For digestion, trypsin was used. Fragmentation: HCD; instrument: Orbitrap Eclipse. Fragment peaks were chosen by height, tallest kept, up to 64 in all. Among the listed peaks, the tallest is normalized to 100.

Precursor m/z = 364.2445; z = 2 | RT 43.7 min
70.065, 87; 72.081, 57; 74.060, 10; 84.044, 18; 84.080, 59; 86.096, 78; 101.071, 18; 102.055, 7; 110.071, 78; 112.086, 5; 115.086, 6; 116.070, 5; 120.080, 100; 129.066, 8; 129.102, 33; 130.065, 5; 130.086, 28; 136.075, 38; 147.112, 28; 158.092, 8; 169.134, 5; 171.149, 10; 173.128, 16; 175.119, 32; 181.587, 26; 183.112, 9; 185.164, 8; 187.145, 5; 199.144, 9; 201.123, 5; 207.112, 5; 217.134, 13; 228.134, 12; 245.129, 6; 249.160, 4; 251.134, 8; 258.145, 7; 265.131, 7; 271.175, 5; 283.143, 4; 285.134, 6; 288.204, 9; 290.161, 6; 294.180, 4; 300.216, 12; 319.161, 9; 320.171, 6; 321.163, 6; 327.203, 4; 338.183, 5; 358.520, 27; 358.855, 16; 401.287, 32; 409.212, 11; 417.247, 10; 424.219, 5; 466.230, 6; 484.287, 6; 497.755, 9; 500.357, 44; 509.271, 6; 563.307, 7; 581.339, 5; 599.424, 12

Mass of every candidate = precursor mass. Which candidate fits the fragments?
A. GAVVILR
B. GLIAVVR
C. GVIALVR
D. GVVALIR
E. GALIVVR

Answer: A

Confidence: fairly high
Labelled peaks: 175.119 = y(1); 288.204 = y(2); 401.287 = y(3); 500.357 = y(4); 599.424 = y(5); 300.216 = y(5)++; 129.066 = b(2); 228.134 = b(3); 327.203 = b(4); 158.092 = y(1)-NH3; 271.175 = y(2)-NH3; 101.071 = a(2); 72.081 = V immonium; 86.096 = L/I immonium; 112.086 = R-NH3 immonium